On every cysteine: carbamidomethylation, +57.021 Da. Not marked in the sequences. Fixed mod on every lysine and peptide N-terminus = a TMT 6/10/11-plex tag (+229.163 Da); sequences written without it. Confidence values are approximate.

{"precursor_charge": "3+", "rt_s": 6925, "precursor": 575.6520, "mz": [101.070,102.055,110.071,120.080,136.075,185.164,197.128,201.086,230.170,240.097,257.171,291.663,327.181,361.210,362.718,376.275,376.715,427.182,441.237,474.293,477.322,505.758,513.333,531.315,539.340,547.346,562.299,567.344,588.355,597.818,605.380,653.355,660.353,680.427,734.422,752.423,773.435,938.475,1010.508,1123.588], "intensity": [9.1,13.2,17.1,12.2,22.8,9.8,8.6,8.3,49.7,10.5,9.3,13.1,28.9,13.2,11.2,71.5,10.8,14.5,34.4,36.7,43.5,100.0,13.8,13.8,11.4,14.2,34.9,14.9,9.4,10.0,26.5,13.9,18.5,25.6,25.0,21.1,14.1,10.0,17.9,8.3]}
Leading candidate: GFPEIYEFHK - very strong, 99%
Mods: only the fixed ones; Theoretical neutral mass: 1723.9339 Da; Mass error: +0.1 ppm; Backbone bonds with an ion: 5 of 9; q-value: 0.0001; Source protein: Neutrophil cytosolic factor 1 (NCF1, A0ABI7YJC1); Protein positions: 43-52; Organism: Felis catus
Explained peaks: 102.06 is imm(E), 110.07 is imm(H), 120.08 is imm(F), 136.08 is imm(Y), 230.17 is whole tag, 257.17 is y2++, 376.28 is y1, 513.33 is y2, 531.32 is b3, 597.82 is y7++, 660.35 is b4, 773.44 is b5
Probably mixed in: HSQAVEELAEQLEQTK [z=4] - 477.32 is y2, 605.38 is y3, 653.36 is b4, 734.42 is y4, 752.42 is b5, 1010.51 is b7, 1123.59 is b8

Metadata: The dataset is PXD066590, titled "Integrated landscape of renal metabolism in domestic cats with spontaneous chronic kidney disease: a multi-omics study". Organism: Felis catus. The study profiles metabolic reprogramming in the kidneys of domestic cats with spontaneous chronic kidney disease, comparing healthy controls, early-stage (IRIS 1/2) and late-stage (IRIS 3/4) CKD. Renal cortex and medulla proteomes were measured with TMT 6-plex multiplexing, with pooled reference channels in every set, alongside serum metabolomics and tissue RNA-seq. Digestion protease: trypsin. Tandem mass spectra were obtained on Orbitrap Fusion Lumos.